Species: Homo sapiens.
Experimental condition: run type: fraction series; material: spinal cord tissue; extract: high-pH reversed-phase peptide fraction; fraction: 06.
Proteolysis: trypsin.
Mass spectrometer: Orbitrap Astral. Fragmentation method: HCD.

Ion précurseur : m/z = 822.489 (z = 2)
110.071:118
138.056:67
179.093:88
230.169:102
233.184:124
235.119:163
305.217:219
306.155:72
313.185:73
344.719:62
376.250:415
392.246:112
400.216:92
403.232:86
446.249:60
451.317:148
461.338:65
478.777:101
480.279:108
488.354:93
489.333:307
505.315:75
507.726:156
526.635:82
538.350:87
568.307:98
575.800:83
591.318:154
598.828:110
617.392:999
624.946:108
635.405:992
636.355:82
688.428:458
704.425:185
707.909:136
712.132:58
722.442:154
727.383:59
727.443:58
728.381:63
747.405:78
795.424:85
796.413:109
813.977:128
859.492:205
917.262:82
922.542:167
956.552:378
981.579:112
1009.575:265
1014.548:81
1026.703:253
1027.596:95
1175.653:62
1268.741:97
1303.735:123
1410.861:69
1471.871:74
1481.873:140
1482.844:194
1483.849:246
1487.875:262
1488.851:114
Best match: (tmtpro)-ALQAPHSPSK(tmtpro)
Conf.: almost certain
Chemical formula: C61[13C]14H124N16[15N]4O20 | Monoisotopic mass: 1642.9652 Da | Share of listed intensity explained: 57% | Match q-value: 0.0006 | Protein: Pre-B-cell leukemia transcription factor-interacting protein 1 (PBXIP1, Q96AQ6) | Species: Homo sapiens | Stretches of unproven order: none
Peak assignments:
451.317  y1
538.350  y2
635.405  y3
722.442  y4
859.492  y5
956.552  y6
478.777  y6++
1027.596  y7
1268.741  y9
376.250  b1
489.333  b2
617.392  b3
688.428  b4
922.542  b6
1009.575  b7
704.425  y4-H2O
1175.653  b9-H2O
461.338  a2
981.579  a7
813.977  p-NH3++
235.119  internal-PH
306.155  internal-APH
313.185  internal-LQA
110.071  imm(H)